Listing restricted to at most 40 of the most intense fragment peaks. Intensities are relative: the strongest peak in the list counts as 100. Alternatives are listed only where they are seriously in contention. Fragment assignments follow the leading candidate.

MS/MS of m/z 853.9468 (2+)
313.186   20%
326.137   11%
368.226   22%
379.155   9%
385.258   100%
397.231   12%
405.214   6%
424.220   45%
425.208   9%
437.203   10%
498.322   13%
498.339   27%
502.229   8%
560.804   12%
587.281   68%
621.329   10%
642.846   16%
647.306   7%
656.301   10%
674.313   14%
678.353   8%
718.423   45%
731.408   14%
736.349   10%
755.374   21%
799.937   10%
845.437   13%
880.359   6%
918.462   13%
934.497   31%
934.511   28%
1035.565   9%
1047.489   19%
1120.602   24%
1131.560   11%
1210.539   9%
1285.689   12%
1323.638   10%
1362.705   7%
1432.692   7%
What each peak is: y3 (385.258) | b5 (587.281) | b4 (424.220) | y6 (718.423) | y8 (934.497) | y4 (498.339) | y10 (1120.602) | y3-NH3 (368.226) | b7-H2O (755.374) | internal-ALQ (313.186) | b6 (674.313) | y10²⁺ (560.804) | internal-YSVS (437.203) | b6-H2O (656.301) | internal-LQY (405.214)
Peptide candidates:
1) (pyro)-QALQYSVSEGYLPLR - probable, 90%
PTMs: cyclisation to pyroglutamate on the N-terminus
Monoisotopic mass: 1705.8675 Da
Precursor mass error: +6.7 ppm
Bond coverage: 7 of 14
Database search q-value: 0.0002
Protein match: Aminotransferase class I family protein (CCNA_02244, A0A0H3C9C3)
Position in protein: 85-99
Observed mass: 1705.879 Da
Residues whose order the peaks leave open: Q1-Q4, S8-E9, G10-Y11, P13-R15

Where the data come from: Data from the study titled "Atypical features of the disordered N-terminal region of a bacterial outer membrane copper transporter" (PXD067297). Sampled organism(s): Caulobacter vibrioides NA1000. Experimental condition: strain: NA1000; medium: PYE. Digestion protease: trypsin. Instrument of acquisition: timsTOF Pro.